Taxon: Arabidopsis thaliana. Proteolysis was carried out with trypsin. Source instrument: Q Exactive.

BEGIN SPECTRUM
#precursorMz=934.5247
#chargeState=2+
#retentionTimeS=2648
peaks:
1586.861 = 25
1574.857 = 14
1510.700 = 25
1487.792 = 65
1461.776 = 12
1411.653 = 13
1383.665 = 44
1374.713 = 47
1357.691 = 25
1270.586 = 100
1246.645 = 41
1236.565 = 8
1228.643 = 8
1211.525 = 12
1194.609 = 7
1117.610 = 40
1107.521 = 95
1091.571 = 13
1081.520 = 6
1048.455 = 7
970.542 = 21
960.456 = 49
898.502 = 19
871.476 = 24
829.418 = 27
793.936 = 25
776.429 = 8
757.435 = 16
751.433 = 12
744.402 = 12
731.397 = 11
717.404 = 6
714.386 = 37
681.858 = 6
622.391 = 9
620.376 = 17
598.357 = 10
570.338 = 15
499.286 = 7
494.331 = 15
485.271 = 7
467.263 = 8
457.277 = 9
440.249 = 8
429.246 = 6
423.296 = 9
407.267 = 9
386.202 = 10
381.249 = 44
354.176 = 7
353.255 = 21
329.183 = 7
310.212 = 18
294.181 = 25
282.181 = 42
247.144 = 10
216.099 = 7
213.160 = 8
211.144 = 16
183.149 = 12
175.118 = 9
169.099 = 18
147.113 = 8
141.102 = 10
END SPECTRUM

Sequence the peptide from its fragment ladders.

At charge 2+, a precursor m/z of 934.5247 gives a neutral mass of 1867.035 Da.

y ions: C-terminus first, starting mass water plus a proton (19.018):
y1 147.113: +128.095 = K
y2 294.181: +147.068 = F
y3 407.267: +113.086 = L/I
y? 620.376: +213.109 = a gap that could be G + R, or N + V
y? 757.435: +137.059 = H
y? 871.476: +114.041 = N
y? 970.542: +99.066 = V
y? 1117.610: +147.068 = F
y? 1246.645: +129.035 = E
y? 1374.713: +128.068 = Q
y? 1487.792: +113.079 = L/I
y? 1586.861: +99.069 = V
Subtract the last y ion from the whole peptide (MH+): 281.18 = an unassigned stretch

b series, read from the N-terminus, beginning at a proton (1.007):
b2 169.099: +168.092 = a gap that could be A + P
b3 282.181: +113.082 = L/I
b4 381.249: +99.068 = V
b5 494.331: +113.082 = L/I
b6 622.391: +128.060 = Q
b7 751.433: +129.042 = E
b8 898.502: +147.069 = F
b? 1461.776: +563.274 = an unassigned stretch
b? 1574.857: +113.081 = L/I
Step from the final b ion to the whole peptide (MH+ - H2O): 275.17 = a gap that could be F + K

What the steps support is <gap 168.092>LVLQEFVNH<gap 213.109>LFK; they leave the rest open. I and L are not distinguished.

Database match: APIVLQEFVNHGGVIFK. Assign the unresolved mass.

168.092: AP, 168.090 by calculation
213.109: GGV, 213.111 by calculation
The peptide's calculated mass is 1867.036 Da.

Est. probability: 0.99
Peak assignments: 147.113 (y1+ +K) | 294.181 (y2+ +F) | 407.267 (y3+ +I) | 620.376 (y6+ +GGV) | 757.435 (y7+ +H) | 871.476 (y8+ +N) | 970.542 (y9+ +V) | 1117.610 (y10+ +F) | 1246.645 (y11+ +E) | 1374.713 (y12+ +Q) | 1487.792 (y13+ +L) | 744.402 (y13++) | 1586.861 (y14+ +V) | 793.936 (y14++) | 169.099 (b2+ +AP) | 282.181 (b3+ +I) | 381.249 (b4+ +V) | 494.331 (b5+ +L) | 622.391 (b6+ +Q) | 751.433 (b7+ +E) | 898.502 (b8+ +F) | 681.858 (b13++) | 1461.776 (b14+ +V) | 731.397 (b14++) | 1574.857 (b15+ +I) | 1228.643 (y11-H2O+) | 1357.691 (y12-NH3+) | 141.102 (a2+) | 353.255 (a4+) | 183.149 (int(PI-CO)) | 211.144 (int(PI)) | 213.160 (int(IV)) | 247.144 (int(FV)) | 310.212 (int(PIV)) | 423.296 (int(PIVL))
Probable co-eluting peptide: VGLSGALYFMDGSPQAVR/2 at m/z 934.47, with 175.118 (y1+) | 485.271 (b6+) | 570.338 (y5+) | 598.357 (b7+) | 714.386 (y7+) | 829.418 (y8+) | 960.456 (y9+) | 1107.521 (y10+) | 1270.586 (y11+) | 1383.665 (y12+)